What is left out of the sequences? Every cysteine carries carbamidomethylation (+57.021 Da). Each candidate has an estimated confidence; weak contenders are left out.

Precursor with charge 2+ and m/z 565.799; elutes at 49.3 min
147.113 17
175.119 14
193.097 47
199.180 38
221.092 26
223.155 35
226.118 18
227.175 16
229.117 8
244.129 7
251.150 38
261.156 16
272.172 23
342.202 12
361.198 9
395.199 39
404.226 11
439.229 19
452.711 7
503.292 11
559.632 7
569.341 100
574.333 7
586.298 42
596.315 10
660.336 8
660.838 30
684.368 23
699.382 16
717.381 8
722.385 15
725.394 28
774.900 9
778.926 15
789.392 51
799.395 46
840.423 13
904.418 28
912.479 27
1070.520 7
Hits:
* LLDPQEM[Oxidation]LR, 0.90
PTMs: oxidation on M7; Matched intensity: 27%; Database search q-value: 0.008; Protein's organism: Bos taurus
Fragment matches: 175.119 (y1), 789.392 (y6), 395.199 (y6(2+)), 904.418 (y7), 452.711 (y7(2+)), 227.175 (b2), 342.202 (b3), 725.394 (y6-64), 840.423 (y7-64), 199.180 (a2)
Further peaks fit a co-eluting peptide: GYLDDPTVPR (2+), giving 221.092 (b2), 272.172 (y2), 569.341 (y5), 684.368 (y6), 799.395 (y7), 912.479 (y8)

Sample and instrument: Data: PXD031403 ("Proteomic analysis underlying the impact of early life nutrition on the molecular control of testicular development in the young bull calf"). Sample: Bos taurus. Sample conditions: material: testes parenchyma. Digestion enzyme: trypsin. The measurements used Q Exactive as the mass spectrometer and HCD for fragmentation.